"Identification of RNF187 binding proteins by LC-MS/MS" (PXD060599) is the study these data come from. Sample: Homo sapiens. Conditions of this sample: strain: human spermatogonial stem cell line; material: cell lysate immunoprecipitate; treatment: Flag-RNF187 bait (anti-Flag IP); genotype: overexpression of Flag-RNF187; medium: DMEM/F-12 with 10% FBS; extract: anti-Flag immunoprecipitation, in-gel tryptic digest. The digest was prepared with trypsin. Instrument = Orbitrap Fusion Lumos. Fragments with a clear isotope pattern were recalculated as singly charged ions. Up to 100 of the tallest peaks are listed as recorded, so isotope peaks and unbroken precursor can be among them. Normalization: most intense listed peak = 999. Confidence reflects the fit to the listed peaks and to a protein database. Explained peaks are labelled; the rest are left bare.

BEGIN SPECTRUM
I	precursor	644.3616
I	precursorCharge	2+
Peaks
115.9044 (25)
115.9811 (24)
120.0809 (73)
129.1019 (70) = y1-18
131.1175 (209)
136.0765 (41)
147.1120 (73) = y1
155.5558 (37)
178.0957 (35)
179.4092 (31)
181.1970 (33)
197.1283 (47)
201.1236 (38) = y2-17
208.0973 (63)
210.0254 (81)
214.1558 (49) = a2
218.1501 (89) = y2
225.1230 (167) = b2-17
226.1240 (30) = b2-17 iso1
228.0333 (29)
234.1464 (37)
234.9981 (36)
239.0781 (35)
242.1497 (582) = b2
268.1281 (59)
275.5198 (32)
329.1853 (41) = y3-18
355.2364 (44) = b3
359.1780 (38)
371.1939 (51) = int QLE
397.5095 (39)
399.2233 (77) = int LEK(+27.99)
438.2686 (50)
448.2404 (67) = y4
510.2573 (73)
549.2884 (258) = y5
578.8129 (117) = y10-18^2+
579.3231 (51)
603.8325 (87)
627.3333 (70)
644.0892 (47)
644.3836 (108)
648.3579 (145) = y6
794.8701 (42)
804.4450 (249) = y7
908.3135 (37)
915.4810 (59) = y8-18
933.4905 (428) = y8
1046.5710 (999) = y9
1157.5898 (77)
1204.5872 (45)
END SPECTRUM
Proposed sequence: LQLEK(+27.99)VTTEAK [0.90]
Modified residues: formylation on K5 | Monoisotopic mass: 1286.7082 Da | Error: +0.4 ppm | Intensity explained: 68% | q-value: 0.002